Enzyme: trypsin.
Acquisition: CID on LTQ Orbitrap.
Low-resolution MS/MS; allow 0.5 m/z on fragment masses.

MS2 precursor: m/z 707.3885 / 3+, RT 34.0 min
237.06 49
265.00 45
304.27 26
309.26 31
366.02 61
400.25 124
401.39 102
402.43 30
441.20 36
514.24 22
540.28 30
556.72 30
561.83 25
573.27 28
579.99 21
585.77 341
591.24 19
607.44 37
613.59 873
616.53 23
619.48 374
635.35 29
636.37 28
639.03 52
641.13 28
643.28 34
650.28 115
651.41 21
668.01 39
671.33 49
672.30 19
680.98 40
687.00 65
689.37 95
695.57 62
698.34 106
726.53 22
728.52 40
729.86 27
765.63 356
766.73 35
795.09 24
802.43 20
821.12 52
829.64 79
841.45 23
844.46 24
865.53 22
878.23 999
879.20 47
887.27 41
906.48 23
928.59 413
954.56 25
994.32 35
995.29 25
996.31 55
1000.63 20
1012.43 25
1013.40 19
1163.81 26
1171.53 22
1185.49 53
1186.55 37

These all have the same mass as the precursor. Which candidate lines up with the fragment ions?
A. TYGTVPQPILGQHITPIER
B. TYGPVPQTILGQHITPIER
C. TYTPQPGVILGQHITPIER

The answer is C. Count of matched b and y ions: 11 for A, 11 for B and 14 for C.

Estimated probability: 99%
Peak labels:
304.27,y2
514.24,y4
728.52,y6
865.53,y7
1163.81,y10
639.03,y11^2+
765.63,y14^2+
829.64,y15^2+
878.23,y16^2+
585.77,y16^3+
928.59,y17^2+
265.00,b2
366.02,b3
591.24,b5
844.46,b8
400.25,y3-NH3
613.59,y17-H2O^3+
671.33,b6-NH3
237.06,a2
619.48,y17^3+ or b12-H2O^2+
672.30,b6-NH3 isotope